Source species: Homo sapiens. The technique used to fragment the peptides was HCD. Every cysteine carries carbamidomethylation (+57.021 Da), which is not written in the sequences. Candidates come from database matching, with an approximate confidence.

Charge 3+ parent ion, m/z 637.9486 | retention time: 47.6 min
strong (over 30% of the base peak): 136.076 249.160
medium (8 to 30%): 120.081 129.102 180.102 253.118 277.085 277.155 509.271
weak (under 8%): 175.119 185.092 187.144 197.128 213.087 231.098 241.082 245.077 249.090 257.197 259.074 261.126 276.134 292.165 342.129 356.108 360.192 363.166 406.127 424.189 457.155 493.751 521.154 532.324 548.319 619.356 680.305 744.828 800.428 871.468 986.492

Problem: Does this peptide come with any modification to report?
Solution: Yes. Reportable: oxidation on M3.

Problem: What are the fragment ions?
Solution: 253.12 y2 +FS, 509.27 y4 +KQ, 800.43 y6 +YK, 871.47 y7 +A, 986.49 y8 +D, 493.75 y8++, 680.31 y11++ +EDE, 744.83 y12++ +E, 277.16 b2 +YL, 424.19 b3 +M(+15.99), 363.17 y3-H2O, 619.36 y5-H2O, 360.19 b3-CH4SO, 249.16 a2, 245.08 ED internal, 249.09 M(+15.99)E-CO internal, 257.20 KK internal, 259.07 M(+15.99)E-H2O internal, 261.13 LM(+15.99) internal, 276.13 QF internal, 277.09 M(+15.99)E internal, 292.17 YK internal, 406.13 M(+15.99)EE internal, 521.15 M(+15.99)EED internal, 532.32 KKQF internal, 548.32 YKKQ internal, 120.08 imm. F, 136.08 imm. Y

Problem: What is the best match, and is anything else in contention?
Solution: YLM(+15.99)EEDEDAYKKQFS, confident

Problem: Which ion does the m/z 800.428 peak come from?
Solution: The peak at m/z 800.428 is y6: the last 6 residues (YKKQFS), charge 1+.

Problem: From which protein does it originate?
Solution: Large ribosomal subunit protein uL18 (RPL5, P46777), residues 210 to 224.

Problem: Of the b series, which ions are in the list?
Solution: b2 and b3.

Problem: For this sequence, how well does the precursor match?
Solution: Using the theoretical m/z of 637.9487, one obtains an error of -0.2 ppm.